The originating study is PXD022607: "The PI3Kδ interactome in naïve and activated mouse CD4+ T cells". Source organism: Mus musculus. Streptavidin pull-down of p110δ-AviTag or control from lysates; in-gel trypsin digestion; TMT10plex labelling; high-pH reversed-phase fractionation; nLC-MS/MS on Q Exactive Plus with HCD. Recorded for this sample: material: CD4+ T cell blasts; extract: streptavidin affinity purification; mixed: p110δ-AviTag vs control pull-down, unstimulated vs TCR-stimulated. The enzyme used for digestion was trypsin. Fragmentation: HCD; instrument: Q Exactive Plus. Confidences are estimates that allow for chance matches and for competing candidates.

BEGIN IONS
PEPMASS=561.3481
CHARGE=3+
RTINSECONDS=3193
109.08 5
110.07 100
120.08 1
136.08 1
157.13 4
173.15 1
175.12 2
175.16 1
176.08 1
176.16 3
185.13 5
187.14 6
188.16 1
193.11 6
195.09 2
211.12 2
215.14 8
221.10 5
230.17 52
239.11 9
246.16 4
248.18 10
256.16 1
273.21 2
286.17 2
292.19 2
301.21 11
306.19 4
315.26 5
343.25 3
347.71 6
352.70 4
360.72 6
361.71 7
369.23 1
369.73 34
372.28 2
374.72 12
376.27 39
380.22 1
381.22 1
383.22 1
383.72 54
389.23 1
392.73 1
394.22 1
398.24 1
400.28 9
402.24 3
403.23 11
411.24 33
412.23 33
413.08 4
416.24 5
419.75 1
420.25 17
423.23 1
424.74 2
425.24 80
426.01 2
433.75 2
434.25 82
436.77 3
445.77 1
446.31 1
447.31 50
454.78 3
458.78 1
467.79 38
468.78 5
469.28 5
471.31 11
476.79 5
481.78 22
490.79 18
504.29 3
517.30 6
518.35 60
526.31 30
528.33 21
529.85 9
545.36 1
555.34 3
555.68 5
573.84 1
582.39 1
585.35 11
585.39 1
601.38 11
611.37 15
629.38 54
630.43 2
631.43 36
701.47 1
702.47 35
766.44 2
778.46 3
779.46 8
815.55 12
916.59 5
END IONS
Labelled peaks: 110.07 -> imm. H, 157.13 -> int. LA-CO, 185.13 -> int. LA, 187.14 -> int. TL-CO, 211.12 -> int. TH-CO, 215.14 -> int. TL, 221.10 -> int. TH-H2O, 230.17 -> whole tag, 239.11 -> int. TH, 256.16 -> int. ALA, 273.21 -> a1, 286.17 -> int. TLA, 301.21 -> b1, 372.28 -> a2, 374.72 -> b6-H2O(2+), 376.27 -> y1, 383.72 -> b6(2+), 400.28 -> b2, 423.23 -> int. HTLA, 425.24 -> b7-H2O(2+), 434.25 -> b7(2+), 447.31 -> y2, 471.31 -> b3, 481.78 -> b8-H2O(2+), 490.79 -> b8(2+), 517.30 -> b9-H2O(2+), 518.35 -> y3, 526.31 -> b9(2+), 528.33 -> b4, 555.34 -> prec-H2O(3+), 555.68 -> prec-H2O(3+)+i, 573.84 -> b10-H2O(2+), 601.38 -> a5, 611.37 -> b5-H2O, 629.38 -> b5, 631.43 -> y4, 702.47 -> y5, 766.44 -> b6, 815.55 -> y6, 916.59 -> y7
Best candidate: (tmt)-AVAGTHTLALAAK(tmt)
Certainty: 99%
Alternatives: n/a
Calculated mass: 1681.0292 Da; Precursor mass error: -4.0 ppm; Intensity explained: 72%; Bonds covered: 12 of 12; Source protein: Translation initiation factor eIF2B subunit beta (Eif2b2, Q99LD9); Position in protein: 247-259; Protein's organism: Mus musculus; Observed mass: 1681.022 Da; Order not shown by the fragments: none